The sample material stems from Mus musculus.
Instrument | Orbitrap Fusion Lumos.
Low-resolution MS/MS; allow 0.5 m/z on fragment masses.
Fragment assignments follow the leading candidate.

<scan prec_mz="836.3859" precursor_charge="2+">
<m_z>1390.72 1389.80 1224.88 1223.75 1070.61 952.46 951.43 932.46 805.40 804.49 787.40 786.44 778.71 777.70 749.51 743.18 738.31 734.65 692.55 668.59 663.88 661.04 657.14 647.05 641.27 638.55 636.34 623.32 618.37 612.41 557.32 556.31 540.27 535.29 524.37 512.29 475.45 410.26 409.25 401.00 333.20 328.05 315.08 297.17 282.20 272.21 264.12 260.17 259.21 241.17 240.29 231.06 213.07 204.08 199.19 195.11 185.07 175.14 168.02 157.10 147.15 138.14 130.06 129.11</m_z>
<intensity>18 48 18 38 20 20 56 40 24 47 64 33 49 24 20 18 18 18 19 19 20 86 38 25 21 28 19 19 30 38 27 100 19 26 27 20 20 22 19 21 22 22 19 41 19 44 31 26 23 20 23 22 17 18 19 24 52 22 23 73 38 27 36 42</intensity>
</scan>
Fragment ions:
ion	m/z
y1 +R	175.14
y2 +P	272.21
y5 +QAF	618.37
y7 +SV	804.49
y8 +Q	932.46
y9²⁺ +H	535.29
y11 +PG	1223.75
y11²⁺	612.41
b2 +SP	185.07
b3 +P	282.20
b14²⁺	749.51
y12-H3PO4²⁺	647.05
y13-H3PO4	1389.80
b3-H2O	264.12
a2	157.10
precursor-H3PO4²⁺	787.40
y7 M+1	805.40
y11 M+1	1224.88
Ranking: {"SPPS(ph)PGHQSVQAFPR": "firm"}
Intensity explained: 34%
Cleavages seen: 9 of 14
Source protein: Serine/threonine-protein kinase LMTK1 (Aatk, Q80YE4)
Taxon: Mus musculus
Measured neutral mass: 1670.757 Da